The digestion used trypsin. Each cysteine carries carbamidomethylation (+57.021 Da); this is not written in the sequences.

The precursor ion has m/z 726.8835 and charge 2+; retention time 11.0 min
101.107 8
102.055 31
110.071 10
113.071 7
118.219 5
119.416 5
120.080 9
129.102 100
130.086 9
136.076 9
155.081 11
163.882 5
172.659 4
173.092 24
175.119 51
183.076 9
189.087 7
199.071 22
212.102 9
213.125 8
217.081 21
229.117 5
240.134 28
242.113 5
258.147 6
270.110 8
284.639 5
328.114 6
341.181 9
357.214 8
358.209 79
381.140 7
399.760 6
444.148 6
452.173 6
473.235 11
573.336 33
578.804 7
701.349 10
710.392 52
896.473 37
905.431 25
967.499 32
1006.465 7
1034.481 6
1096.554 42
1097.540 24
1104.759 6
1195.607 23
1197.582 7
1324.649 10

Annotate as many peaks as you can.
101.11 -> a1, 102.06 -> imm(E), 110.07 -> imm(H), 175.12 -> y1, 240.13 -> b2-H2O, 258.15 -> b2, 357.21 -> b3, 573.34 -> y5, 710.39 -> y6, 896.47 -> y7, 967.50 -> y8, 1096.55 -> y9, 1195.61 -> y10, 1324.65 -> y11

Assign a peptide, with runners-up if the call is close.
KEVEAWHALVDR, firm, 99%
Apparently also in the isolation window: EASEEGFDLDPNK (2+, m/z 725.82): 358.21 -> y3, 473.24 -> y4, 701.35 -> y6, 905.43 -> y8, 1034.48 -> y9